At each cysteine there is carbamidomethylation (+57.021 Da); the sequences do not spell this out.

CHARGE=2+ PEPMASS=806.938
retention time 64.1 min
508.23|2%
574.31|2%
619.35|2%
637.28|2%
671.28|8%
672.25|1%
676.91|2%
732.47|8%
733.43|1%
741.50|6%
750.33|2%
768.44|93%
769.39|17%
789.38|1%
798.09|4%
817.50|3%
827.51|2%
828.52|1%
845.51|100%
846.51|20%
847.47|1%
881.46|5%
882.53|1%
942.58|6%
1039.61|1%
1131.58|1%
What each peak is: y5 574.31; y6 +P 671.28; y7 +P 768.44; y8 +L 881.46; b5 619.35; b6 +L 732.47; b7 +L 845.51; b8 +P 942.58; b9 +P 1039.61; b13^2 741.50; b7-H2O 827.51; a7 817.50; precursor-H2O^2 798.09; y6 M+1 672.25; b6 M+1 733.43; y7 M+1 769.39; b7 M+1 846.51; y8 M+1 882.53
Sequence: RPEVHLLPPPSEEL
Confidence: 0.99
Molecular formula: C73H117N19O22; Calculated monoisotopic mass: 1611.8621 Da; Cleavages seen: 6 of 13; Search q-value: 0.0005; Observed mass: 1611.861 Da; Stretches of unproven order: R1-H5, P10-E13

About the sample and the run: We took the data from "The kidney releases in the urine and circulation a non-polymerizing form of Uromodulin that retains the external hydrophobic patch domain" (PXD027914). organism=Homo sapiens. The sample: method: Orbitrap Fusion Lumos, chymotrypsin digest, CID. The sample was digested using chymotrypsin. Fragmented by CID. Expect fragment mass errors of up to 0.5 m/z.